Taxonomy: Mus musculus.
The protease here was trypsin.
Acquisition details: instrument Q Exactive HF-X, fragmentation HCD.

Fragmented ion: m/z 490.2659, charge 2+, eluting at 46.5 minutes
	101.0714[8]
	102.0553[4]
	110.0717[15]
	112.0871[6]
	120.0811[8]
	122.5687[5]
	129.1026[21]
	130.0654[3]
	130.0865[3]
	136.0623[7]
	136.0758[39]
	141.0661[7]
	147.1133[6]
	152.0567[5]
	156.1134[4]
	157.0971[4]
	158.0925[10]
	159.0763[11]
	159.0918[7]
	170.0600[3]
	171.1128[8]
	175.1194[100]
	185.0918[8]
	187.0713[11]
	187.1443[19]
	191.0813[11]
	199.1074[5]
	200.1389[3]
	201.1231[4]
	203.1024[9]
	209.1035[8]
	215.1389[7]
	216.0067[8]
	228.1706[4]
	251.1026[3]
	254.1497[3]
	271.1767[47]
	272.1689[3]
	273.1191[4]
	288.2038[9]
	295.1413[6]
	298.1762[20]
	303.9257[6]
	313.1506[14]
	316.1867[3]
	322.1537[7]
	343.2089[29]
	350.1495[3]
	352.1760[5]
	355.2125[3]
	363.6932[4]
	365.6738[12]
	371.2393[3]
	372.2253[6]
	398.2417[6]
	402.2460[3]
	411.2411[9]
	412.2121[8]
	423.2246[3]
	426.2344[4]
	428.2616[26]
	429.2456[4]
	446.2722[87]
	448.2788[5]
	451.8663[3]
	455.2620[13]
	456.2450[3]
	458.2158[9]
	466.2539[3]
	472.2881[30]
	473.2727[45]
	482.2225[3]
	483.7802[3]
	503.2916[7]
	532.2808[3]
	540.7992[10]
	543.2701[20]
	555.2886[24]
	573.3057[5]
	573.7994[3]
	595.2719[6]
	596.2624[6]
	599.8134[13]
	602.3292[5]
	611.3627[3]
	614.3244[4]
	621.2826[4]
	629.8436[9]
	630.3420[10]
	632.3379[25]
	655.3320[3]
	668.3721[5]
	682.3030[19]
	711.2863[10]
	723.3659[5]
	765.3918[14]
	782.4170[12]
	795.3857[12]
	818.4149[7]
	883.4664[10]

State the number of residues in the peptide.
It contains 9 residues.

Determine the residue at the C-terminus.
It is arginine (R).

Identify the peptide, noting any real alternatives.
GVPPPEDLR (0.95)

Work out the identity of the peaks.
y(1) at 175.1194; y(2)-17 at 271.1767; a(2) at 129.1026; y(1)-17 at 158.0925; y(2) at 288.2038; imm(R-17) at 112.0871; y(6)(2+) at 363.6932; b(2) at 157.0971; imm(E) at 102.0553; b(3) at 254.1497
Likely also present: GELSGDFEK, charge 2, m/z 491.23; its peaks: y(1) at 147.1133; b(2) at 187.0713; y(3) at 423.2246; y(5) at 595.2719; y(6) at 682.3030; y(7) at 795.3857